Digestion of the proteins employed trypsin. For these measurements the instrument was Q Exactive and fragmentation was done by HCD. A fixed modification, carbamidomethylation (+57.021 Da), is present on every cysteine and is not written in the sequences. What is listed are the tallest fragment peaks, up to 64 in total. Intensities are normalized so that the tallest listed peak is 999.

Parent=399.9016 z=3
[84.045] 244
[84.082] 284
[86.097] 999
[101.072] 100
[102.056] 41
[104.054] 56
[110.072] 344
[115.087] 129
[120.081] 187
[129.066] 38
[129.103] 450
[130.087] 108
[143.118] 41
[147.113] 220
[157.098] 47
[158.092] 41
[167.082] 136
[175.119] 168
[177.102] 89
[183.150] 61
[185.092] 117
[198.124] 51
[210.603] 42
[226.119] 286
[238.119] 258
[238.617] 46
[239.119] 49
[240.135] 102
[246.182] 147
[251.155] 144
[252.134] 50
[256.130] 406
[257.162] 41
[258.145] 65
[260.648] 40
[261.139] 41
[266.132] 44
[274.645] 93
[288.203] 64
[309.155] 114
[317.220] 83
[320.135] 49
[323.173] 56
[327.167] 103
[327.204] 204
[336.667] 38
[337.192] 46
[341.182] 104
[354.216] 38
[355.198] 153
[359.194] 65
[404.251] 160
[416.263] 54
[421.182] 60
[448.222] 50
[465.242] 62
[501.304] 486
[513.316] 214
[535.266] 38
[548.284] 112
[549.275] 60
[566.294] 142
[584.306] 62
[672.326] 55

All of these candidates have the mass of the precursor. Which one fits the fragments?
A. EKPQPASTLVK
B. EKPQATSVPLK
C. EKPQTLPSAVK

Result: C, EKPQTLPSAVK. Matching the b and y ions to the spectrum gives 4 for A, 3 for B and 9 for C.

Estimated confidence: 0.99
Fragment assignments: 86.097: immonium L/I, 501.304: y5, 129.103: y1-H2O, 256.130: internal-PSA, 84.082: immonium K-NH3, 238.119: internal-PSA-H2O, 84.045: immonium E-H2O, 147.113: y1, 327.204: a3, 404.251: y4, 355.198: b3, 246.182: y2, 251.155: y5^2+, 566.294: b5-H2O, 309.155: internal-PQT-H2O, 130.087: y1-NH3, 327.167: internal-PQT, 240.135: b2-H2O, 101.072: immonium Q, 317.220: y3, 258.145: b2, 584.306: b5, 465.242: b4-H2O, 337.192: b3-H2O, 102.056: a1, 354.216: internal-KPQ